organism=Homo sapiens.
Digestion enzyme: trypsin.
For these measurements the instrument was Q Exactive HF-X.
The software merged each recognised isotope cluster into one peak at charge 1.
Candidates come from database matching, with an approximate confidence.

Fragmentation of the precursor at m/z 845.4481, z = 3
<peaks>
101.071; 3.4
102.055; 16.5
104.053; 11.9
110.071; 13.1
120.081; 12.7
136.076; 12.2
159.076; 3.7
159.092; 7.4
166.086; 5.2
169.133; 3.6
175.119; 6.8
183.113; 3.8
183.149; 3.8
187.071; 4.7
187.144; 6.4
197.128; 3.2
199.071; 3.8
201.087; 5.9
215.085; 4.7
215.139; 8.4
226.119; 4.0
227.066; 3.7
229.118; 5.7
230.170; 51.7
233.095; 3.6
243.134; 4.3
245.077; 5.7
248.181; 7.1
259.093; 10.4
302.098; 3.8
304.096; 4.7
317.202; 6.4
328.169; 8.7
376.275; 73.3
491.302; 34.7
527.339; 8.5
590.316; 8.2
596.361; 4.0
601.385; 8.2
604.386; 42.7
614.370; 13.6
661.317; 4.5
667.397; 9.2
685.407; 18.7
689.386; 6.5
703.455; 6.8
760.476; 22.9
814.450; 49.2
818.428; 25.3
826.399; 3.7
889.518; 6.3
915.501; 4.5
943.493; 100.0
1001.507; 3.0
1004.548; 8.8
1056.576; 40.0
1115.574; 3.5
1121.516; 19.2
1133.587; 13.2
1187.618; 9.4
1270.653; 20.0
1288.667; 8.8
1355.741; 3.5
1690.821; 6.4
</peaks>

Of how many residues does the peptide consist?
19 residues in total.

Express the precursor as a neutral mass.
In daltons, 2533.322, from (m/z − 1.00728) × 3.

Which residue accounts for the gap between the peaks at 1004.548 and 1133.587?
Observed 129.039, residue mass 129.043, matched to glutamate (E).

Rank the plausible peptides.
(tmt)-SPLSAEELMTIEDEGVLDK(tmt) [high]

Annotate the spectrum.
102.055 [imm(E)]; 104.053 [imm(M)]; 159.076 [int SA]; 187.071 [int EG]; 187.144 [int TI-CO]; 197.128 [int TI-H2O]; 201.087 [int AE]; 215.085 [int MT-H2O]; 215.139 [int TI]; 227.066 [int ED-H2O]; 229.118 [int LD]; 230.170 [cleaved tag]; 233.095 [int MT]; 243.134 [int EL]; 245.077 [int ED]; 259.093 [int EE]; 302.098 [int DEG]; 317.202 [b1]; 376.275 [y1]; 491.302 [y2]; 527.339 [b3]; 596.361 [b4-H2O]; 604.386 [y3]; 614.370 [b4]; 667.397 [b5-H2O]; 685.407 [b5]; 703.455 [y4]; 760.476 [y5]; 814.450 [b6]; 889.518 [y6]; 915.501 [a7]; 943.493 [b7]; 1004.548 [y7]; 1056.576 [b8]; 1115.574 [y8-H2O]; 1133.587 [y8]; 1187.618 [b9]; 1270.653 [b10-H2O]; 1288.667 [b10]

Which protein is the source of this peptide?
Smoothelin (SMTN, P53814), residues 576 to 594.

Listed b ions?
b1, b3, b4, b5, b6, b7, b8, b9 and b10.

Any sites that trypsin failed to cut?
The peptide contains none.

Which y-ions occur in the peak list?
y1, y2, y3, y4, y5, y6, y7 and y8.